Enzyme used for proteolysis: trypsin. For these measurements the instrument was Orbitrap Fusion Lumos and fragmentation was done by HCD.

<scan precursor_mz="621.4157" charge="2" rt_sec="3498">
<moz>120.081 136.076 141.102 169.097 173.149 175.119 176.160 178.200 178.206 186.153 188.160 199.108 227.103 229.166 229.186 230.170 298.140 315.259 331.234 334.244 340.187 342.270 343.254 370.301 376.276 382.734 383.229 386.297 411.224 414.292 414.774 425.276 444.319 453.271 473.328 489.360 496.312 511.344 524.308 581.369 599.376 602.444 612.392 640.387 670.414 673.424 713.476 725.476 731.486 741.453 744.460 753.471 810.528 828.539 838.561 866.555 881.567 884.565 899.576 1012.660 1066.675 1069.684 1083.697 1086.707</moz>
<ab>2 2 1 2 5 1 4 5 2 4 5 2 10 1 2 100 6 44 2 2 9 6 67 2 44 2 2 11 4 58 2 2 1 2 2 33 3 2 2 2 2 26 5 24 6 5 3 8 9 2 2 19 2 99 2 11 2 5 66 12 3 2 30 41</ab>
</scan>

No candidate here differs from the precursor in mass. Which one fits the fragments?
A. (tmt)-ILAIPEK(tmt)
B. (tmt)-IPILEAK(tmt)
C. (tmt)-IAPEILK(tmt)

It is C, (tmt)-IAPEILK(tmt).

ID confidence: very likely, 90%
Lower-ranked matches: (tmt)-LAPEILK(tmt) [long shot, 10%]
Identified fragments for the leading candidate: 141.102 int AP-CO; 169.097 int AP; 199.108 int PE-CO; 227.103 int PE; 230.170 intact tag; 298.140 int APE; 315.259 a(1); 340.187 int PEI; 343.254 b(1); 376.276 y(1); 386.297 a(2); 411.224 int APEI; 414.292 b(2); 414.774 y(5)++; 453.271 int PEIL; 489.360 y(2); 511.344 b(3); 602.444 y(3); 612.392 a(4); 640.387 b(4); 713.476 y(4)-H2O; 725.476 a(5); 731.486 y(4); 753.471 b(5); 810.528 y(5)-H2O; 828.539 y(5); 838.561 a(6); 866.555 b(6); 881.567 y(6)-H2O; 899.576 y(6)